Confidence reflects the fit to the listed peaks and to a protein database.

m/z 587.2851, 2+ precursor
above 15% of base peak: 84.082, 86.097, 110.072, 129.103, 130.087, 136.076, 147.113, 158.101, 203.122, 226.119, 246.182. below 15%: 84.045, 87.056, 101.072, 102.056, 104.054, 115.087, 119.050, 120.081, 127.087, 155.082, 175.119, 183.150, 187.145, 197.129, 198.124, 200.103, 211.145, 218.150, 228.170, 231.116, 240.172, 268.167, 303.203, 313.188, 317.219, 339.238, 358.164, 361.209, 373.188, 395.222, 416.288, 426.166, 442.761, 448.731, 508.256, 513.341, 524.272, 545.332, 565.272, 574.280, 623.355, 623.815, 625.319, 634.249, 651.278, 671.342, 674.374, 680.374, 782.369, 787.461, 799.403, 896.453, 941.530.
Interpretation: GGYPQFYDVK, probability 99%
Chemical formula: C56H76N12O16; Calculated mass: 1172.5502 Da; Mass error: +4.6 ppm; Bonds covered: 7 of 9; Order not shown by the fragments: G1-Y3
Matched peaks: immonium Q-NH3 = 84.045 | immonium K-NH3 = 84.082 | a2 = 87.056 | immonium Q = 101.072 | immonium F = 120.081 | y1-H2O = 129.103 | y1-NH3 = 130.087 | immonium Y = 136.076 | y1 = 147.113 | y2-H2O = 228.170 | y2 = 246.182 | y3 = 361.209 | int(PQF) = 373.188 | int(FYD) = 426.166 | y7^2+ = 448.731 | y4 = 524.272 | int(PQFYD) = 651.278 | y5 = 671.342 | y6-NH3 = 782.369 | y6 = 799.403 | y7 = 896.453

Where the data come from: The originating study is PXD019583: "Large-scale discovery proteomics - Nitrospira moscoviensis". Derived from Nitrospira moscoviensis. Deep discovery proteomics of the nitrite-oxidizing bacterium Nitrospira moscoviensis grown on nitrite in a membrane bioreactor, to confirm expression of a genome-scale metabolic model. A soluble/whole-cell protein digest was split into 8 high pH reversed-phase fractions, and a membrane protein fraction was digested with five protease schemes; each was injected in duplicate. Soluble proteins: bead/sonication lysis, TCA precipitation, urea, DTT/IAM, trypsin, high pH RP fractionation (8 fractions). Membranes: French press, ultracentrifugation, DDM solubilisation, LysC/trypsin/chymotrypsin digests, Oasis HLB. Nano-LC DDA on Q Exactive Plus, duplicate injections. The sample: strain: M-1; genome: NZ_CP011801.1; material: cells; medium: NOB mineral salts medium with nitrite; setting: membrane bioreactor, steady state; extract: membrane protein fraction (DDM solubilised). Cleavage enzyme: trypsin.